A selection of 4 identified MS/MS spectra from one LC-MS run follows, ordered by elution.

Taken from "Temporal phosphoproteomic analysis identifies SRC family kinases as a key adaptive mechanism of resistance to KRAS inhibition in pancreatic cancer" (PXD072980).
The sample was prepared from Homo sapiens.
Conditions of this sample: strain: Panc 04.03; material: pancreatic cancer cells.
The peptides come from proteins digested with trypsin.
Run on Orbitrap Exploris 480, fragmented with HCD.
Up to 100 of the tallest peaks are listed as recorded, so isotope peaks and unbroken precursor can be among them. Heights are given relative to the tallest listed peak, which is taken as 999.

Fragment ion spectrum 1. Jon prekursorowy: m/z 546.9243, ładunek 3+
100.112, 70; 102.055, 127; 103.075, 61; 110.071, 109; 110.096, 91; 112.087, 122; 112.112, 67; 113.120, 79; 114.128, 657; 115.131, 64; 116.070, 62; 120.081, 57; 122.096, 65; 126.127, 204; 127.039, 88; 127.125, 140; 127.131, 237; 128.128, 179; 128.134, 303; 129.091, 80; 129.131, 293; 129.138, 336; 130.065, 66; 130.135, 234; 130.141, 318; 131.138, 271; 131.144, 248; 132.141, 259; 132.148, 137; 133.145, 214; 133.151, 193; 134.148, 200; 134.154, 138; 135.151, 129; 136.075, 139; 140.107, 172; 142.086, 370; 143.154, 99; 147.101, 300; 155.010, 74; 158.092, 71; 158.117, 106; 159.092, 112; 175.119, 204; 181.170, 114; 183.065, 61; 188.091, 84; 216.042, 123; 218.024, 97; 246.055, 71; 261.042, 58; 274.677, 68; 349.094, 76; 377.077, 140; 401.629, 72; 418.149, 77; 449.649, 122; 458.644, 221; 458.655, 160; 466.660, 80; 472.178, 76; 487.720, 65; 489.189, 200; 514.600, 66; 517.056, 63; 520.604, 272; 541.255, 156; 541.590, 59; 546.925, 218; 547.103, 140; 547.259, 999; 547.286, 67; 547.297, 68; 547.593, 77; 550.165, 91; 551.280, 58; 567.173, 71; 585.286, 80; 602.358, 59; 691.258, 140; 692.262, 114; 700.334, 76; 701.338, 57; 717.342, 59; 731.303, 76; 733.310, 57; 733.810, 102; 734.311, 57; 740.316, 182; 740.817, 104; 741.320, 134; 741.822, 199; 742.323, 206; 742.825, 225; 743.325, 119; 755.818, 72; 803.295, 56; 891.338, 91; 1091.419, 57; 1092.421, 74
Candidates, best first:
1. [+304.2071]-SRAEAESWY[+79.9663]R (confidence 90%)
Molecular formula: C62[13C]7H105N18[15N]2O24P
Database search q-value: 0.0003
Residues the ladder does not order: S1-R2, A3-E4, A5-E6, S7-W8
Explained peaks: y1 (175.119) | y2 (418.149) | y4 (691.258) | y6 (891.338) | y8 (1091.419) | b2²⁺ (274.677) | y1-NH3 (158.092) | b3-NH3 (602.358) | precursor³⁺ (546.925) | immonium E (102.055) | immonium R-NH3 (112.087) | immonium Y (136.075) | immonium W (159.092) | immonium Y(ph) (216.042) | reporter ion (126.127) | reporter ion (127.125) | reporter ion (127.131) | reporter ion (128.128) | reporter ion (128.134) | reporter ion (129.131) | reporter ion (129.138) | reporter ion (130.135) | reporter ion (130.141) | reporter ion (131.138) | reporter ion (131.144) | reporter ion (132.141) | reporter ion (132.148) | reporter ion (133.145) | reporter ion (133.151) | reporter ion (134.148) | reporter ion (134.154) | reporter ion (135.151) | y4 M+1 (692.262) | y8 M+1 (1092.421)

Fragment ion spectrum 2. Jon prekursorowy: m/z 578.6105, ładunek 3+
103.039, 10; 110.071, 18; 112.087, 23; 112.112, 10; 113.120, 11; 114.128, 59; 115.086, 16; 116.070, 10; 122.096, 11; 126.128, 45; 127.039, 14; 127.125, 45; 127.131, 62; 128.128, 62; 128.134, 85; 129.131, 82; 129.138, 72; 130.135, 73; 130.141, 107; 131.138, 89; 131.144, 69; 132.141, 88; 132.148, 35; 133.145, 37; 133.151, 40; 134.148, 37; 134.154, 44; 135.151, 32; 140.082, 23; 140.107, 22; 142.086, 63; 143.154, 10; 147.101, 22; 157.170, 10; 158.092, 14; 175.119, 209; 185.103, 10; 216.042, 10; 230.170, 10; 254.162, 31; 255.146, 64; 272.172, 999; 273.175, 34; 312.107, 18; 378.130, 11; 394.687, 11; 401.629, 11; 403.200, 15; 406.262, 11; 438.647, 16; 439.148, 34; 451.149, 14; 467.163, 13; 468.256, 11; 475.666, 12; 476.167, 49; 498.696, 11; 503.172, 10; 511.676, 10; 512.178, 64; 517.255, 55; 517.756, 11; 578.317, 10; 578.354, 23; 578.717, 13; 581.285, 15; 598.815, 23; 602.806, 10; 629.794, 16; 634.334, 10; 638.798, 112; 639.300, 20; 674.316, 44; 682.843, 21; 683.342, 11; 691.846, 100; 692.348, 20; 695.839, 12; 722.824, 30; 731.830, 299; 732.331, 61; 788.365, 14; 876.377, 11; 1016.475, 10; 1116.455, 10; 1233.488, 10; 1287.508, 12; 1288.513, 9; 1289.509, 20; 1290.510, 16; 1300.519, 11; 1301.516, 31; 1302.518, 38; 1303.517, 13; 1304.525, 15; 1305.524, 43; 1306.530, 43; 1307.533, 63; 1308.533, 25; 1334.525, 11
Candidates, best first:
1. [+304.2071]-TY[+79.9663]RLDAGDADPR (confidence 99%)
Molecular formula: C64[13C]7H114N19[15N]2O27P
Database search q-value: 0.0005
Protein: Mitotic interactor and substrate of PLK1 (MISP, Q8IVT2)
Location: 123-134
Residues the ladder does not order: Y2-R3, L4-D5, A6-G7
Explained peaks: y1 (175.119) | y2 (272.172) | b1 (406.262) | b3²⁺ (403.200) | b5²⁺ (517.255) | b7²⁺ (581.285) | b8²⁺ (638.798) | b9²⁺ (674.316) | b10²⁺ (731.830) | y1-NH3 (158.092) | y2-H2O (254.162) | y2-NH3 (255.146) | b3-NH3 (788.365) | b3-NH3²⁺ (394.687) | b5-NH3 (1016.475) | b8-H2O²⁺ (629.794) | b10-H2O²⁺ (722.824) | immonium R-NH3 (112.087) | immonium Y(ph) (216.042) | reporter ion (126.128) | reporter ion (127.125) | reporter ion (127.131) | reporter ion (128.128) | reporter ion (128.134) | reporter ion (129.131) | reporter ion (129.138) | reporter ion (130.135) | reporter ion (130.141) | reporter ion (131.138) | reporter ion (131.144) | reporter ion (132.141) | reporter ion (132.148) | reporter ion (133.145) | reporter ion (133.151) | reporter ion (134.148) | reporter ion (134.154) | reporter ion (135.151) | y2 M+1 (273.175) | b5²⁺ M+1 (517.756) | b8²⁺ M+1 (639.300) | b10²⁺ M+1 (732.331)

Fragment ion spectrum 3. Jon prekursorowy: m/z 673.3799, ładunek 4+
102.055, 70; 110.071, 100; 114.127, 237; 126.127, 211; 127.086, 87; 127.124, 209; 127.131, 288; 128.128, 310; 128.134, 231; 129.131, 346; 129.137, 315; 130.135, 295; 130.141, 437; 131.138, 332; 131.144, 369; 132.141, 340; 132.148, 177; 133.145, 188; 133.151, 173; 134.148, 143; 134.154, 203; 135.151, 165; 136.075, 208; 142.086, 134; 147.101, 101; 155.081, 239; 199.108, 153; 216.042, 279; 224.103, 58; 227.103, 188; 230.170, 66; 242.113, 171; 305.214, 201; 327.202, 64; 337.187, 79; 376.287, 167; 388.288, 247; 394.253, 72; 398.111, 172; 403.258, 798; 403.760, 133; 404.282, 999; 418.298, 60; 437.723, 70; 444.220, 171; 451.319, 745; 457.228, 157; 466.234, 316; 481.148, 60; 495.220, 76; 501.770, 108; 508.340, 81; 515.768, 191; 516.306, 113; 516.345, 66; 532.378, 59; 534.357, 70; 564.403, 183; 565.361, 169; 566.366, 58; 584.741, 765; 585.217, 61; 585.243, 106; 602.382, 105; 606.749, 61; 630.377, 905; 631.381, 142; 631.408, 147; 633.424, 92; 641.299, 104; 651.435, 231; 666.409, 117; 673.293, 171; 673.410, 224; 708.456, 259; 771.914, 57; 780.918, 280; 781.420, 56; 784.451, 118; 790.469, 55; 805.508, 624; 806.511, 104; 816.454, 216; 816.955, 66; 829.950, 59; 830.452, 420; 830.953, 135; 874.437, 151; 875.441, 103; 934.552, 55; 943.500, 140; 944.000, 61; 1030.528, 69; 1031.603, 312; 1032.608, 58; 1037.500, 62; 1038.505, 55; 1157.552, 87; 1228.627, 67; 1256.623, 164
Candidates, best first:
1. [+304.2071]-VPEPGY[+79.9663]TK[+304.2071]VPEPGSIK[+304.2071] (confidence 98%)
Molecular formula: C102[13C]21H200N21[15N]6O36P
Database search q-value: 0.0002
Protein: Small proline-rich protein 3 (SPRR3, Q9UBC9)
Location: 101-116
Residues the ladder does not order: P2-E3, P4-G5, Y6-K8
Explained peaks: y1 (451.319) | y2 (564.403) | y3 (651.435) | y4 (708.456) | y5 (805.508) | y5²⁺ (403.258) | y6 (934.552) | y7 (1031.603) | y7²⁺ (516.306) | b1 (404.282) | b3 (630.377) | b5 (784.451) | b8²⁺ (780.918) | b9²⁺ (830.452) | b11²⁺ (943.500) | y3-H2O (633.424) | y5-H2O²⁺ (394.253) | b8-H2O²⁺ (771.914) | a1 (376.287) | a3 (602.382) | int PG-CO (127.086) | int PG (155.081) | int PE-CO (199.108) | int PGS-H2O (224.103) | int PE (227.103) | int PGS (242.113) | int PGY[+79.9663] (398.111) | int TK[+304.2071]-H2O (516.345) | int K[+304.2071]V (532.378) | int TK[+304.2071] (534.357) | int PGY[+79.9663]TK[+304.2071]V (1030.528) | immonium E (102.055) | immonium Y (136.075) | immonium Y(ph) (216.042) | tag ion (305.214) | reporter ion (126.127) | reporter ion (127.124) | reporter ion (127.131) | reporter ion (128.128) | reporter ion (128.134) | reporter ion (129.131) | reporter ion (129.137) | reporter ion (130.135) | reporter ion (130.141) | reporter ion (131.138) | reporter ion (131.144) | reporter ion (132.141) | reporter ion (132.148) | reporter ion (133.145) | reporter ion (133.151) | reporter ion (134.148) | reporter ion (134.154) | reporter ion (135.151) | y5²⁺ M+1 (403.760) | b3 M+1 (631.381) | b8²⁺ M+1 (781.420) | y5 M+1 (806.511) | b9²⁺ M+1 (830.953) | b11²⁺ M+1 (944.000) | y7 M+1 (1032.608)

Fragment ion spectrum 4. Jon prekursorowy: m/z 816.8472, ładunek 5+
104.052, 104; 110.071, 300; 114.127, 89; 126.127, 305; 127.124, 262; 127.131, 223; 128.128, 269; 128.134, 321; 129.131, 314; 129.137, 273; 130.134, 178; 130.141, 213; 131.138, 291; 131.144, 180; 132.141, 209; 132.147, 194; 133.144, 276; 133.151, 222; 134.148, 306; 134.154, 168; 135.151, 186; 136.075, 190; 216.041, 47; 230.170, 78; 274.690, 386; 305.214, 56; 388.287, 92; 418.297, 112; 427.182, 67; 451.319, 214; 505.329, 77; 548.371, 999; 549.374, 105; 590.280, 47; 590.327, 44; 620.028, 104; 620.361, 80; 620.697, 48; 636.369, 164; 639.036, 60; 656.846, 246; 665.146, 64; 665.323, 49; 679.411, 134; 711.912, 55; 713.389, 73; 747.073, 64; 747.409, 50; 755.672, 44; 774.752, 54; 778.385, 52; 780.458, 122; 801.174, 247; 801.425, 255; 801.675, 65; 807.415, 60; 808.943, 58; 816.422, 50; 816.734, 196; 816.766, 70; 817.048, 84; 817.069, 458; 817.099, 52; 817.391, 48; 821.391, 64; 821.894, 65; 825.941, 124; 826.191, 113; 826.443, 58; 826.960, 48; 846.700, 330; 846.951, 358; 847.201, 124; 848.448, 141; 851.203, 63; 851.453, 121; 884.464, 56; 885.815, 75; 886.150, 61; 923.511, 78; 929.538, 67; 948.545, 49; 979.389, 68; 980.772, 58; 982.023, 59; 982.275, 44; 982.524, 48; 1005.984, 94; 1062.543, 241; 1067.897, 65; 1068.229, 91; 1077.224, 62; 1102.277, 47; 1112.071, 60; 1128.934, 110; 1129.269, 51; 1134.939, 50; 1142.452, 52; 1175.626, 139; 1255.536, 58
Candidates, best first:
1. [+304.2071]-ISMPDVDLHLK[+304.2071]GPNVK[+304.2071]GEY[+79.9663]DVTMPK[+304.2071] (confidence 99%)
Molecular formula: C155[13C]28H300N35[15N]8O53PS2
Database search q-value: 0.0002
Protein: Neuroblast differentiation-associated protein AHNAK (AHNAK, Q09666)
Location: 818-842
Residues the ladder does not order: P4-D5, V6-D7, P13-E18, Y19-D20
Explained peaks: y1 (451.319) | y2 (548.371) | y2²⁺ (274.690) | y3 (679.411) | y4 (780.458) | y14²⁺ (1112.071) | y15³⁺ (885.815) | y16³⁺ (923.511) | b1 (418.297) | b2 (505.329) | b3 (636.369) | b5 (848.448) | b7 (1062.543) | b8 (1175.626) | b9²⁺ (656.846) | b10²⁺ (713.389) | b11²⁺ (929.538) | b11³⁺ (620.028) | b12³⁺ (639.036) | b18³⁺ (948.545) | b20³⁺ (1067.897) | int PDVD (427.182) | immonium M (104.052) | immonium H (110.071) | immonium Y (136.075) | immonium Y(ph) (216.041) | tag ion (305.214) | reporter ion (126.127) | reporter ion (127.124) | reporter ion (127.131) | reporter ion (128.128) | reporter ion (128.134) | reporter ion (129.131) | reporter ion (129.137) | reporter ion (130.134) | reporter ion (130.141) | reporter ion (131.138) | reporter ion (131.144) | reporter ion (132.141) | reporter ion (132.147) | reporter ion (133.144) | reporter ion (133.151) | reporter ion (134.148) | reporter ion (134.154) | reporter ion (135.151) | y2 M+1 (549.374) | b11³⁺ M+1 (620.361) | b11³⁺ M+2 (620.697) | y15³⁺ M+1 (886.150) | b20³⁺ M+1 (1068.229)